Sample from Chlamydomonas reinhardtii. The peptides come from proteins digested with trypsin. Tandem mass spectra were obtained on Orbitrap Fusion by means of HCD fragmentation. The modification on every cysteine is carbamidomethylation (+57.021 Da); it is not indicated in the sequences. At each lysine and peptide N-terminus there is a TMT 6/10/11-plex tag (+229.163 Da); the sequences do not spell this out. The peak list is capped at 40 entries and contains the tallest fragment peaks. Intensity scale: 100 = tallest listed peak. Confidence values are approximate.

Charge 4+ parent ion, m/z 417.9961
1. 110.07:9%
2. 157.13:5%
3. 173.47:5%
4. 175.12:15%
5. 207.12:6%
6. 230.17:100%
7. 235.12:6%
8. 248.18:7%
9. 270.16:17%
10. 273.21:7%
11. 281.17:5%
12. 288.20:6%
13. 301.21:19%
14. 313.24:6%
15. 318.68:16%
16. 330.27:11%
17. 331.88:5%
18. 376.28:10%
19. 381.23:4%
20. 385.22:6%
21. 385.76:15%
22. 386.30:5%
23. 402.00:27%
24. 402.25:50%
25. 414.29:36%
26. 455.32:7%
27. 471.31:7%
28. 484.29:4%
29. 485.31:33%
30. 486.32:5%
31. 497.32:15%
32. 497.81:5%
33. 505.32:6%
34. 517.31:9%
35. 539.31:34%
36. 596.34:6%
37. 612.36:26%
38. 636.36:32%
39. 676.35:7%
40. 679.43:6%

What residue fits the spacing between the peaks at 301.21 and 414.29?
Observed 113.08, residue mass 113.08, matched to leucine or isoleucine (L/I).

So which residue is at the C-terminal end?
It is arginine (R).

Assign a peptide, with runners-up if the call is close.
ALM[+15.9949]DKPHNIR
Estimated probability: 99%
Other contenders: -

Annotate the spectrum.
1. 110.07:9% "immonium H"
2. 157.13:5% "unassigned"
3. 173.47:5% "unassigned"
4. 175.12:15% "y1"
5. 207.12:6% "internal-PH-CO"
6. 230.17:100% "whole tag"
7. 235.12:6% "internal-PH"
8. 248.18:7% "unassigned"
9. 270.16:17% "y4++"
10. 273.21:7% "a1"
11. 281.17:5% "unassigned"
12. 288.20:6% "y2"
13. 301.21:19% "b1"
14. 313.24:6% "unassigned"
15. 318.68:16% "y5++"
16. 330.27:11% "unassigned"
17. 331.88:5% "y6+++"
18. 376.28:10% "unassigned"
19. 381.23:4% "unassigned"
20. 385.22:6% "y3-NH3"
21. 385.76:15% "unassigned"
22. 386.30:5% "a2"
23. 402.00:27% "parent-CH4SO++++"
24. 402.25:50% "y3"
25. 414.29:36% "b2"
26. 455.32:7% "internal-KP"
27. 471.31:7% "unassigned"
28. 484.29:4% "unassigned"
29. 485.31:33% "unassigned"
30. 486.32:5% "unassigned"
31. 497.32:15% "unassigned"
32. 497.81:5% "unassigned"
33. 505.32:6% "unassigned"
34. 517.31:9% "b5++"
35. 539.31:34% "y4"
36. 596.34:6% "unassigned"
37. 612.36:26% "b4-CH4SO"
38. 636.36:32% "y5"
39. 676.35:7% "b4"
40. 679.43:6% "unassigned"

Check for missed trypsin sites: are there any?
It has none.